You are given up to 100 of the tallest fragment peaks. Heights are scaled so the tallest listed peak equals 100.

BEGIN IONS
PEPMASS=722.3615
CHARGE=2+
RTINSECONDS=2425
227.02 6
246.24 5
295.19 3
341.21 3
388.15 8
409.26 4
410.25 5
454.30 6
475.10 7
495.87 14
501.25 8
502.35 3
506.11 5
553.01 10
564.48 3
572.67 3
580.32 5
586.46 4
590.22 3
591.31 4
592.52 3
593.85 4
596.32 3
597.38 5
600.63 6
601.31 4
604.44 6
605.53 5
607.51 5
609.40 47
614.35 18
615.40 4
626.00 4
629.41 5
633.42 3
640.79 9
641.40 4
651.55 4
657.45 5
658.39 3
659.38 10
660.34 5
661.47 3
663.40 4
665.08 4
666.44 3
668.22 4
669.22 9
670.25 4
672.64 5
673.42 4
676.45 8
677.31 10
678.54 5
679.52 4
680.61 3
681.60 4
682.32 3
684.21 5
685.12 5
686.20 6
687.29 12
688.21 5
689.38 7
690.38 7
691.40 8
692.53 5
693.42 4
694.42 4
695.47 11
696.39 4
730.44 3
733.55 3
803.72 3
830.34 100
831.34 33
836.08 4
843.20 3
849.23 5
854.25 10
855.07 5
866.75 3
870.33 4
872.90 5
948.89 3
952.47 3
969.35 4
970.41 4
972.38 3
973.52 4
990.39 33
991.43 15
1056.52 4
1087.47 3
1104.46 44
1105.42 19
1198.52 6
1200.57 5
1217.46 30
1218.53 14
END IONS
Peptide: IIINC[Carbamidomethyl]PEENDVK (high)
Monoisotopic mass: 1442.7075 Da | Precursor error: +0.6 ppm | Bonds covered: 6 of 11 | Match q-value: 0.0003 | Organism: Trypanosoma cruzi | Measured neutral mass: 1442.708 Da
Ion assignments:
246.24 → y2
454.30 → b4
495.87 → y8^2
553.01 → y9^2
596.32 → b5-H2O
609.40 → y10^2
614.35 → b5
615.40 → b5 iso1
830.34 → y7
831.34 → y7 iso1
952.47 → b8-NH3
969.35 → b8
972.38 → y8-H2O
990.39 → y8
991.43 → y8 iso1
1104.46 → y9
1105.42 → y9 iso1
1198.52 → b10
1217.46 → y10
1218.53 → y10 iso1

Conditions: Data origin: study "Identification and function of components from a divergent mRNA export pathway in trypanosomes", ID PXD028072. Organism of origin: Trypanosoma cruzi Dm28c. Experimental condition: strain: Dm28c; genotype: wild type. Protein cleavage by trypsin. Spectrometer: LTQ Orbitrap XL ETD. Fragment masses are of low resolution, good to about 0.5 m/z.